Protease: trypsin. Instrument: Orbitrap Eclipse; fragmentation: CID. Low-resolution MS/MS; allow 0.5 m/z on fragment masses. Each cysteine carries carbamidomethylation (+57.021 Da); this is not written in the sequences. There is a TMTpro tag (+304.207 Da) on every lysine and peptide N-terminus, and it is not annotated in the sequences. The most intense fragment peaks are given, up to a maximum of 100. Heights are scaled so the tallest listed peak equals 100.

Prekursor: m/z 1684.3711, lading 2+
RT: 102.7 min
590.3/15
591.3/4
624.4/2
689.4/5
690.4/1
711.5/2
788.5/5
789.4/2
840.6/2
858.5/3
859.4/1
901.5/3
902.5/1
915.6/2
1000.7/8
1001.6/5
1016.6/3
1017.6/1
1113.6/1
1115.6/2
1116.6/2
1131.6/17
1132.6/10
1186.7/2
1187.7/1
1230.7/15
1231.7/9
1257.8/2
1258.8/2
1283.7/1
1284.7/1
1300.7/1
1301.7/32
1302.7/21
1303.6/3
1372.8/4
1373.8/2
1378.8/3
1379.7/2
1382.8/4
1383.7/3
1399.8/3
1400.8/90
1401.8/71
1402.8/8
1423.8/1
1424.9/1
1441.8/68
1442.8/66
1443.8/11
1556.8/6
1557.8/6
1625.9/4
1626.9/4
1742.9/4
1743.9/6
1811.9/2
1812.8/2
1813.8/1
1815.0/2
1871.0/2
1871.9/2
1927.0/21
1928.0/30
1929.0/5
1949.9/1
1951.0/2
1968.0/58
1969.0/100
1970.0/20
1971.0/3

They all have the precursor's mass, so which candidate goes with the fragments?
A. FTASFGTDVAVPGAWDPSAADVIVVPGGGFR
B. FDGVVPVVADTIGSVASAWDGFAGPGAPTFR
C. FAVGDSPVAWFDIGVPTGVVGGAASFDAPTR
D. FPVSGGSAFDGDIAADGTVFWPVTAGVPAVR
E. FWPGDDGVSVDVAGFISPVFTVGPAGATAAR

A; FTASFGTDVAVPGAWDPSAADVIVVPGGGFR.

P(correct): 0.99
Assigned peaks:
590.3 → y6
591.3 → y6 13C
624.4 → b3
689.4 → y7
690.4 → y7 13C
711.5 → b4
788.5 → y8
789.4 → y8 13C
858.5 → b5
859.4 → b5 13C
901.5 → y9
902.5 → y9 13C
915.6 → b6
1000.7 → y10
1001.6 → y10 13C
1016.6 → b7
1017.6 → b7 13C
1113.6 → b8-H2O
1115.6 → y11
1116.6 → y11 13C
1131.6 → b8
1132.6 → b8 13C
1186.7 → y12
1187.7 → y12 13C
1230.7 → b9
1231.7 → b9 13C
1257.8 → y13
1258.8 → y13 13C
1283.7 → b10-H2O
1284.7 → b10-H2O 13C
1301.7 → b10
1302.7 → b10 13C
1382.8 → b11-H2O
1400.8 → b11
1401.8 → b11 13C
1423.8 → y15-H2O
1441.8 → y15
1442.8 → y15 13C
1556.8 → y16
1557.8 → y16 13C
1625.9 → b14
1626.9 → b14 13C
1742.9 → y17
1811.9 → b15
1812.8 → b15 13C
1927.0 → b16
1928.0 → b16 13C
1968.0 → y20